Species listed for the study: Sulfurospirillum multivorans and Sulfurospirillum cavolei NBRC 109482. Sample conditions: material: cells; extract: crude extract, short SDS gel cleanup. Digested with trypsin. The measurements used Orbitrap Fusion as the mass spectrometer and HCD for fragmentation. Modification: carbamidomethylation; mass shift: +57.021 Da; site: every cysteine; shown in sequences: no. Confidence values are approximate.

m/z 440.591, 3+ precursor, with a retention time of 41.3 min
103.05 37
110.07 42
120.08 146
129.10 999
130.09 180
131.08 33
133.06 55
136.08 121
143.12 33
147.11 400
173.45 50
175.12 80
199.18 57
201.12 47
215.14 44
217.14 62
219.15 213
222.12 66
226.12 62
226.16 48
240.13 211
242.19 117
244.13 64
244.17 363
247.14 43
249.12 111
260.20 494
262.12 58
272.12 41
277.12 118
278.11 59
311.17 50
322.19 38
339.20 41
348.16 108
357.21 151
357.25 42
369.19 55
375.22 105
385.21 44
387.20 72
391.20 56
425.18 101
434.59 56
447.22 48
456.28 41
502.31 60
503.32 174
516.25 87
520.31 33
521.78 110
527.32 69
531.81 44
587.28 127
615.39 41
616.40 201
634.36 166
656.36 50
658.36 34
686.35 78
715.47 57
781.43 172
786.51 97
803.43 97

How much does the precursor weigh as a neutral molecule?
(m/z − 1.00728) × 3 = 1318.751 Da.

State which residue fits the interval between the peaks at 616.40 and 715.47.
The spacing comes out at 99.07. That corresponds to valine (V), residue mass 99.07.

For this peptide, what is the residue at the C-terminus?
Lysine [K].

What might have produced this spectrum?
{"EKFEAVIKDIK": "high, 99%"}

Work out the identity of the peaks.
147.11 [y1 +K], 260.20 [y2 +I], 375.22 [y3 +D], 503.32 [y4 +K], 616.40 [y5 +I], 715.47 [y6 +V], 786.51 [y7 +A], 531.81 [y9²⁺ +FE], 129.10 [y1-H2O], 130.09 [y1-NH3], 242.19 [y2-H2O], 357.21 [y3-H2O], 240.13 [b2-H2O], 387.20 [b3-H2O], 516.25 [b4-H2O], 587.28 [b5-H2O], 686.35 [b6-H2O], 521.78 [b9-H2O²⁺], 434.59 [parent-H2O³⁺], 348.16 [FEA internal], 447.22 [FEAV internal], 456.28 [VIKD internal], 120.08 [imm F]